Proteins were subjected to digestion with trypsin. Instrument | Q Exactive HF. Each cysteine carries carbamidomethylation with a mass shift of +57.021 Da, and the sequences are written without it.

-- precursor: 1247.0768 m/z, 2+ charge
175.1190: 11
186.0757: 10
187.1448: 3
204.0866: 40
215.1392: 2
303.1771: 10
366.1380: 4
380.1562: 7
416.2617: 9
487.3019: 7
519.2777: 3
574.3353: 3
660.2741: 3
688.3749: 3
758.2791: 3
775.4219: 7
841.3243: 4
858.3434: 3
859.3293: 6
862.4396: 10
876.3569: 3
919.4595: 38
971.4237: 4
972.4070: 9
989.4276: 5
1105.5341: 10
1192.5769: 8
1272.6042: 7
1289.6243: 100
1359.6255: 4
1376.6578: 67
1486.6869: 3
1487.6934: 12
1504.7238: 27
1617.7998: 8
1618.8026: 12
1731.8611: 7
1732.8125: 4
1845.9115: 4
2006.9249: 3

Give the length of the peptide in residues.
The peptide has 23 residues.

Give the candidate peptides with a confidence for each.
TLDGTCNNLQSPSWGSSNSALQR (confidence 99%)

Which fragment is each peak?
175.1190 is y1 | 187.1448 is a2 | 215.1392 is b2 | 303.1771 is y2 | 416.2617 is y3 | 487.3019 is y4 | 574.3353 is y5 | 688.3749 is y6 | 858.3434 is b8-H2O | 859.3293 is b8-NH3 | 862.4396 is y8 | 876.3569 is b8 | 919.4595 is y9 | 971.4237 is b9-H2O | 972.4070 is b9-NH3 | 989.4276 is b9 | 1105.5341 is y10 | 1192.5769 is y11 | 1272.6042 is y12-NH3 | 1289.6243 is y12 | 1359.6255 is y13-NH3 | 1376.6578 is y13 | 1486.6869 is y14-H2O | 1487.6934 is y14-NH3 | 1504.7238 is y14 | 1617.7998 is y15 | 1618.8026 is y15 13C | 1731.8611 is y16 | 1845.9115 is y17

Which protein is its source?
Peroxidasin (DPMN_039541, A0A9D4CW58), residues 287 to 309 (other genes whose proteins hold it: 1).